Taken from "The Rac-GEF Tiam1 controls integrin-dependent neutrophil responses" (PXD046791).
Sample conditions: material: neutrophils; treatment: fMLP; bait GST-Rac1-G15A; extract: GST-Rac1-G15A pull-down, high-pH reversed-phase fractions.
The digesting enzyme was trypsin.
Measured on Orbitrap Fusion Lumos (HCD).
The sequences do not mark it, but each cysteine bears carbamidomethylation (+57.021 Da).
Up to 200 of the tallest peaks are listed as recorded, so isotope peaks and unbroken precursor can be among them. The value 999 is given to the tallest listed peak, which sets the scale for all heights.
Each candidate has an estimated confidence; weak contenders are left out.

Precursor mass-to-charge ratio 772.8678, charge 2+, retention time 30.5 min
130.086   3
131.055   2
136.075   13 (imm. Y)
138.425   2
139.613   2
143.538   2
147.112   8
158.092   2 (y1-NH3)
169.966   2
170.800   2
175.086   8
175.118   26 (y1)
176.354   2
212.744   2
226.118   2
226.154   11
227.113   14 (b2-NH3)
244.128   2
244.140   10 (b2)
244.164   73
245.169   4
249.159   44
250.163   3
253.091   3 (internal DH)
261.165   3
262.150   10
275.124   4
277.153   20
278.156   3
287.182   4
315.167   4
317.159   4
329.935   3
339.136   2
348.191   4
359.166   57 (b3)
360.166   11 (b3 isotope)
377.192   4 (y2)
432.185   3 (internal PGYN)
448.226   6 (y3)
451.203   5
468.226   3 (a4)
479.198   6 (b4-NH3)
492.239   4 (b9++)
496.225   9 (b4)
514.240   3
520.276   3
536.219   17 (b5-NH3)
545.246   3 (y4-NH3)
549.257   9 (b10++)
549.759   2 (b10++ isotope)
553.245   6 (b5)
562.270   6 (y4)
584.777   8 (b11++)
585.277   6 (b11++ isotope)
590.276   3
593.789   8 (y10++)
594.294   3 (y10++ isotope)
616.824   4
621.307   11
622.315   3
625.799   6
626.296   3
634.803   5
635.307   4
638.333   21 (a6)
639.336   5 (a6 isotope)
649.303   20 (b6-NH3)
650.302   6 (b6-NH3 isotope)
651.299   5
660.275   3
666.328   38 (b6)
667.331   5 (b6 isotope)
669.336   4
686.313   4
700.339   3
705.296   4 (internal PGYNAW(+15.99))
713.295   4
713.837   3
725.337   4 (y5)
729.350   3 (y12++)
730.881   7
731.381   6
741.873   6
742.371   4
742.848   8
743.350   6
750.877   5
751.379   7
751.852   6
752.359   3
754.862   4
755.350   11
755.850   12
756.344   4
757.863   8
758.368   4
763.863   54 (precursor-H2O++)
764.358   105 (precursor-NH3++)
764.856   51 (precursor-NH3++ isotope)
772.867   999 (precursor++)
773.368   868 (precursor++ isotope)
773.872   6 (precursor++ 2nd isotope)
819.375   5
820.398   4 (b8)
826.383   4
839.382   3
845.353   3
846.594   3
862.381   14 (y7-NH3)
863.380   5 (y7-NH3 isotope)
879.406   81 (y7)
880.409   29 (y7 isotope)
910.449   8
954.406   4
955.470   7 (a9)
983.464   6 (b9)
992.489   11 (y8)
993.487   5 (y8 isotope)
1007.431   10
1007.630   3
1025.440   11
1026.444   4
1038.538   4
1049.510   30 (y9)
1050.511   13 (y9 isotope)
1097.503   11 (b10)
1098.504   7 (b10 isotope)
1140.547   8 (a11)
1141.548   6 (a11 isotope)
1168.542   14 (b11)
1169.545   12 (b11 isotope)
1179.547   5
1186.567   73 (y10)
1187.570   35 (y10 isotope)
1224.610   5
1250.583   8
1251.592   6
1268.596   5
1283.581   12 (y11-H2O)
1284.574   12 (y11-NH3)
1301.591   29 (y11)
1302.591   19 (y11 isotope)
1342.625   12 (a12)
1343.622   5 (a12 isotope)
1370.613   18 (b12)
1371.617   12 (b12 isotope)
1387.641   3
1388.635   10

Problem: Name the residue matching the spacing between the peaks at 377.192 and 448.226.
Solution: Measured gap 71.034 versus residue mass 71.037: a match to alanine (A).

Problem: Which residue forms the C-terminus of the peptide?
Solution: Residue: arginine (R).

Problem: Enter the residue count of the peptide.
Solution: 13 amino acid residues.

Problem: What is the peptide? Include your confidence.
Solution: SRDHGLPGYNAW(+15.99)R - 90%

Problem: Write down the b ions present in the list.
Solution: b2, b3, b4, b5, b6, b8, b9, b10, b11 and b12.

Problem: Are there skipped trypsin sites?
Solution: Missed sites: 1, after R2.

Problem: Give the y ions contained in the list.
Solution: y1, y2, y3, y4, y5, y7, y8, y9, y10, y11 and y12.

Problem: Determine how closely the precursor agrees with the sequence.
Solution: Against the calculated m/z of 772.8713, the error is -4.5 ppm.